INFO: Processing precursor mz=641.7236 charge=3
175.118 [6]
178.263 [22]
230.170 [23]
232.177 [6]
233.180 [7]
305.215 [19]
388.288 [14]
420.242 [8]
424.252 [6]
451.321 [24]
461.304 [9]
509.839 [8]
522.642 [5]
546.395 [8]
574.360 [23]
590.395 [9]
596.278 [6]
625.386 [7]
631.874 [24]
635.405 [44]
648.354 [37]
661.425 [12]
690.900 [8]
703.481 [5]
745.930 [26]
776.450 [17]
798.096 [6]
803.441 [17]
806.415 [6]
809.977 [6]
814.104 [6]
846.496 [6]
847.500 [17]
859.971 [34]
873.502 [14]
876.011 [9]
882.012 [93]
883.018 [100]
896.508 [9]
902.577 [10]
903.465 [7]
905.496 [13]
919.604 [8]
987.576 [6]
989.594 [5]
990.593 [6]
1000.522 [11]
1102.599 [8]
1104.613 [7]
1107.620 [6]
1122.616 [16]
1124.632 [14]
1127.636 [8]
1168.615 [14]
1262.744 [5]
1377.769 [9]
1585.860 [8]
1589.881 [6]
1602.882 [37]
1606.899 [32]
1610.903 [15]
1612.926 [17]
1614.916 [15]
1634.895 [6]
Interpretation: LK(+304.21)DDEVAQLRK(+304.21)
Match probability: 99%
Molecular formula: C72[13C]14H149N19[15N]4O25; Monoisotopic mass: 1922.1446 Da; Mass error: +2.3 ppm; Matched intensity: 19%; Cleavages seen: 6 of 10; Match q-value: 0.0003; From protein: L-lactate dehydrogenase B chain (Ldhb, P16125); Residues: 309-319; Taxon: Mus musculus; Measured neutral mass: 1922.149 Da
Assigned peaks:
  451.321 y1 +K(+304.21)
  919.604 y5
  509.839 y6(2+) +V
  574.360 y7(2+) +E
  1262.744 y8 +D
  631.874 y8(2+)
  1377.769 y9 +D
  546.395 b2 +LK(+304.21)
  661.425 b3 +D
  776.450 b4 +D
  905.496 b5 +E
  590.395 y2-NH3
  703.481 y3-NH3
  902.577 y5-NH3
  305.215 whole tag

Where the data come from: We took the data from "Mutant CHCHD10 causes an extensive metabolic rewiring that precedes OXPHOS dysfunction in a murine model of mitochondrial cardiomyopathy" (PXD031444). The sample was taken from Mus musculus. Conditions of this sample: material: heart. Digestion protease: trypsin. Note that the data were acquired on Orbitrap Fusion Lumos with HCD fragmentation.